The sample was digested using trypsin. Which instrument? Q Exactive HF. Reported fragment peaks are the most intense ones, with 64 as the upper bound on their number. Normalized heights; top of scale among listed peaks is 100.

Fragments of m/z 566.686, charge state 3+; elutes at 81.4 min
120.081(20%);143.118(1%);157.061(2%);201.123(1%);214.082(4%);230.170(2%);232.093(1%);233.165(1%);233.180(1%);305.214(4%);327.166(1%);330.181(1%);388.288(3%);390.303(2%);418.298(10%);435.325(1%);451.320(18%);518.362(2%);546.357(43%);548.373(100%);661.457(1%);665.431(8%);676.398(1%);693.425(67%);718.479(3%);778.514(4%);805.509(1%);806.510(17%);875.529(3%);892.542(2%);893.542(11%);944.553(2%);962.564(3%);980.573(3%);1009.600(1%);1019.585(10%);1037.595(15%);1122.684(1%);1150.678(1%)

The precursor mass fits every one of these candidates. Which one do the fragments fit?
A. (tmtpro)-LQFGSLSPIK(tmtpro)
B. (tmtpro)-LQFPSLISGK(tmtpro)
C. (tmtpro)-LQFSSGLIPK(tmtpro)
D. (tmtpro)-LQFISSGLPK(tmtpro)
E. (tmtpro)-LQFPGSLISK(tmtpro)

Chosen: D ((tmtpro)-LQFISSGLPK(tmtpro)).

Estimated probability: 0.99
Ions assigned:
120.081	imm. F
201.123	int(IS)
214.082	int(SSG-18)
232.093	int(SSG)
305.214	intact tag
390.303	a1
418.298	b1
451.320	y1
518.362	a2
546.357	b2
548.373	y2
661.457	y3
665.431	a3
676.398	b3-17
693.425	b3
718.479	y4
778.514	a4
805.509	y5
806.510	b4
875.529	b5-18
892.542	y6
893.542	b5
962.564	b6-18
980.573	b6
1009.600	a7
1019.585	b7-18
1037.595	b7
1122.684	a8
1150.678	b8